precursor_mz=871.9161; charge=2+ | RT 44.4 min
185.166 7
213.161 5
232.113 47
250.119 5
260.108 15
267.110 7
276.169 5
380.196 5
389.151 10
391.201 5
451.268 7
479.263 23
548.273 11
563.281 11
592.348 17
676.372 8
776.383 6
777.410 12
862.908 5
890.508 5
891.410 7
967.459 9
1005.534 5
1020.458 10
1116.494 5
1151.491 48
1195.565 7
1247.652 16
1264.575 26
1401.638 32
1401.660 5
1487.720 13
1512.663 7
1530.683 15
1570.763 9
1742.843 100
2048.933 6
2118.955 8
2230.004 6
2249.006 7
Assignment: VIEHIMEDLDTNADK - almost certain
Mods: none
Elemental formula: C73H119N19O28S
Mass error: -0.9 ppm
Intensity explained: 64%
Cleavages seen: 8 of 14
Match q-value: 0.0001
Residues the ladder does not order: V1-I2, L9-D10, T11-K15
Labelled peaks: a2 = 185.166; b2 = 213.161; internal EH = 267.110; internal IEH = 380.196; a4 = 451.268; b4 = 479.263; y5 = 548.273; b5 = 592.348; y7 = 776.383; parent-H2O++ = 862.908; y8 = 891.410; b8 = 967.459; y9 = 1020.458; y10 = 1151.491; b10 = 1195.565; y11 = 1264.575; y12 = 1401.638; y13-H2O = 1512.663; y13 = 1530.683; parent = 1742.843

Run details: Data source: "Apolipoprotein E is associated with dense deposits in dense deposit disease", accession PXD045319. Species of origin: Homo sapiens. Sample details: material: laser-microdissected glomeruli (FFPE kidney biopsy); clinical group: dense deposit disease. Digested with trypsin.